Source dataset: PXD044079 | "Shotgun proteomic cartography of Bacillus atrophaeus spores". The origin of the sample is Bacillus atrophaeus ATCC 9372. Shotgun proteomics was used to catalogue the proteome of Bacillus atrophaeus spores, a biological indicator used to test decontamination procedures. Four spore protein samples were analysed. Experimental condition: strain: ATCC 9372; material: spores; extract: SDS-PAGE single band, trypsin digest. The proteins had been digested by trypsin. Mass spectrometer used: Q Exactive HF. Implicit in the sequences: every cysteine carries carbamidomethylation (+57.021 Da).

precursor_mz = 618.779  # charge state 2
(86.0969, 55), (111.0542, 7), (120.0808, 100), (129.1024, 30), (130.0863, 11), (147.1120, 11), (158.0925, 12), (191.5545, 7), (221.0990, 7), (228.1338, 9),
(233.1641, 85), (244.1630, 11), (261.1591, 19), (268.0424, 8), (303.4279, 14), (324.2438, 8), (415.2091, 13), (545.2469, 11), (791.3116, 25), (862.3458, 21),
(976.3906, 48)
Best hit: FLNACTDHMK 99%
Calculated monoisotopic mass: 1235.5427 Da; Matched intensity: 86%; Protein: Pyruvate oxidase (BATR1942_20900, A0ABN3ZHM6); Protein positions: 333-342; Neutral mass: 1235.543 Da
Fragment assignments:
86.0969  imm(L/I)
120.0808  imm(F)
129.1024  y1-H2O
130.0863  y1-NH3
147.1120  y1
228.1338  LN internal
233.1641  a2
261.1591  b2
415.2091  y3
545.2469  y9^2
791.3116  y6
862.3458  y7
976.3906  y8